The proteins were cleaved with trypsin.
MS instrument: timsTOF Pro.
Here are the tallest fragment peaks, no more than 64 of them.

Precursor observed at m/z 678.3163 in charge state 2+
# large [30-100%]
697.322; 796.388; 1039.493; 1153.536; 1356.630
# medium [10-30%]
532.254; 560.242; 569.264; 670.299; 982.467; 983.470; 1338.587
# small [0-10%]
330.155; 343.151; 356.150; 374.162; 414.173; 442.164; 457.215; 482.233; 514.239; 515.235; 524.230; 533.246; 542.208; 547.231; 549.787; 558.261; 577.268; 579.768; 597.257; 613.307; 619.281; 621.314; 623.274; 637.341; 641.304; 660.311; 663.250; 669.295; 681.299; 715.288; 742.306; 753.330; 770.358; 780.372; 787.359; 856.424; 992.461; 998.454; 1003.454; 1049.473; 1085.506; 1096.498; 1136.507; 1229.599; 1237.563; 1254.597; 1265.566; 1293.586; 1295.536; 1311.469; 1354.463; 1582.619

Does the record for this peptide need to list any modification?
Nope.

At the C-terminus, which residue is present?
That is arginine (R).

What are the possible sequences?
TTNGWVQSYGSR
Confidence: firm
Other contenders: none

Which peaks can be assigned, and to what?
{"356.15": "b4-H2O", "374.16": "b4", "457.22": "internal NGWV", "482.23": "y4", "560.24": "b5", "569.26": "y5", "577.27": "y10(2+)", "619.28": "y11-NH3(2+)", "641.30": "b6-H2O", "697.32": "y6", "796.39": "y7", "982.47": "y8", "983.47": "y8 13C", "1039.49": "y9", "1136.51": "y10-NH3", "1153.54": "y10", "1237.56": "y11-NH3"}

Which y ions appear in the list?
y4, y5, y6, y7, y8, y9 and y10.

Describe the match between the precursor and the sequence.
The calculated m/z is 678.3206, so the error is -6.3 ppm.